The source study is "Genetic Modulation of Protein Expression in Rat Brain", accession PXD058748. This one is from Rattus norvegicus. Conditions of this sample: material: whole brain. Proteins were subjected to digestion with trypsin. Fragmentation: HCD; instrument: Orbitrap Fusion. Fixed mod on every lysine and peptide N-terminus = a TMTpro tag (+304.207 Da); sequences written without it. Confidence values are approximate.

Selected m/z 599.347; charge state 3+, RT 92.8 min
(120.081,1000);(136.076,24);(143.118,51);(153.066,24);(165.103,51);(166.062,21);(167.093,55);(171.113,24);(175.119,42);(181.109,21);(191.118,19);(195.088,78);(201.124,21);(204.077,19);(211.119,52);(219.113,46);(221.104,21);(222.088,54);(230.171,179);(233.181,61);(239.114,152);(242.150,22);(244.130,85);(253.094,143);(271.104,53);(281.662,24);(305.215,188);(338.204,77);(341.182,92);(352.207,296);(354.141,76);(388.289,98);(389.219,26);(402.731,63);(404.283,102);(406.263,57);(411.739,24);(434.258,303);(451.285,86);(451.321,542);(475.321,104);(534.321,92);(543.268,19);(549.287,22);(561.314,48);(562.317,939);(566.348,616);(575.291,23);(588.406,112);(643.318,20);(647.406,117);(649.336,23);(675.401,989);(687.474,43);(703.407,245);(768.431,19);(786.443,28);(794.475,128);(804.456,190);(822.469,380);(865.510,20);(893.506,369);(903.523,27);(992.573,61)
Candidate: EQLFAVTHDK, 99%
Modifications: only the fixed ones | Formula: C69[13C]14H132N16[15N]4O23 | Monoisotopic mass: 1795.0125 Da | Matched intensity: 82% | From protein: Presequence protease, mitochondrial (Pitrm1, A0A0G2K6D5) | Location: 989-998 | Protein's organism: Rattus norvegicus | Order taken from the database: none
Ion assignments: imm. F (120.081) | internal AV-CO (143.118) | internal AV (171.113) | internal FA-CO (191.118) | internal VT (201.124) | internal TH-CO (211.119) | internal FA (219.113) | internal TH-H2O (221.104) | internal TH (239.114) | internal QL (242.150) | internal HD (253.094) | cleaved tag (305.215) | y3++ (352.207) | internal THD (354.141) | internal QLF (389.219) | y4++ (402.731) | a1 (406.263) | b1 (434.258) | y1 (451.321) | a2 (534.321) | y7++ (561.314) | b2 (562.317) | y2 (566.348) | a3 (647.406) | b3 (675.401) | y3 (703.407) | y4-H2O (786.443) | a4 (794.475) | y4 (804.456) | b4 (822.469) | a5 (865.510) | b5 (893.506) | y5 (903.523) | b6 (992.573)